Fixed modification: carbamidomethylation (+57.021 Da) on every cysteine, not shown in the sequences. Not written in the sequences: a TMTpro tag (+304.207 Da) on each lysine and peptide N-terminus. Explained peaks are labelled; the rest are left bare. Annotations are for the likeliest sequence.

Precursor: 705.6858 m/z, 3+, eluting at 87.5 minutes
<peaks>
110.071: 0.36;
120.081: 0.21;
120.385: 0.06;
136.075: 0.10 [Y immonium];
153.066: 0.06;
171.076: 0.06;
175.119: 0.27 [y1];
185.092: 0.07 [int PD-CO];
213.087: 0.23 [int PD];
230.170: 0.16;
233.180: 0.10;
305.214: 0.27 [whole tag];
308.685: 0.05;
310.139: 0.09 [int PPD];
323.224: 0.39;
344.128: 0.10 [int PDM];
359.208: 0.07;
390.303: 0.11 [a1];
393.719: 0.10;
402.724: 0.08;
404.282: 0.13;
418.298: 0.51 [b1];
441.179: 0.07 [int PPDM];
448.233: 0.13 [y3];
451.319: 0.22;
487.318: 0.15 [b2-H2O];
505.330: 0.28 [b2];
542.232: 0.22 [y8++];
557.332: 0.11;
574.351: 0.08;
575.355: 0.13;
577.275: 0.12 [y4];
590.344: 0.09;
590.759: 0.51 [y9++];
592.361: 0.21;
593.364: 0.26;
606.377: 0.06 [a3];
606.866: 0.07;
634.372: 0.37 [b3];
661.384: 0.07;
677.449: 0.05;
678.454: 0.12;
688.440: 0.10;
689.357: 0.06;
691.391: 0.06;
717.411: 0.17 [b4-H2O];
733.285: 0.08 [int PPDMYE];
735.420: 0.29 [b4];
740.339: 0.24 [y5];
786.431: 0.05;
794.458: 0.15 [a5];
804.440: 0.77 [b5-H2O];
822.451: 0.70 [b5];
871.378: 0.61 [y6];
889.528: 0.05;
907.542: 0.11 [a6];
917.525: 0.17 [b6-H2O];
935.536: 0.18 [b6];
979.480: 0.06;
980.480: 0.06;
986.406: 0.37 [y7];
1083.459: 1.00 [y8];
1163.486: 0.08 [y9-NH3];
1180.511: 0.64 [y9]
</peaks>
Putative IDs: {"ISETSLPPDMYECLR": "99%"}
PTMs: only the fixed ones
Formula: C85[13C]7H148N20[15N]2O30S2
Calculated monoisotopic mass: 2114.0349 Da
Error: +0.3 ppm
Backbone bonds with an ion: 13 of 14
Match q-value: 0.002
Protein: Lumican (LUM, P51884)
Residues: 316-330
Precursor neutral mass: 2114.036 Da
Stretches of unproven order: C13-L14

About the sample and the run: Species: Homo sapiens. The protein sample was treated with trypsin for digestion. Instrument: Orbitrap Exploris 480 (fragmentation by HCD).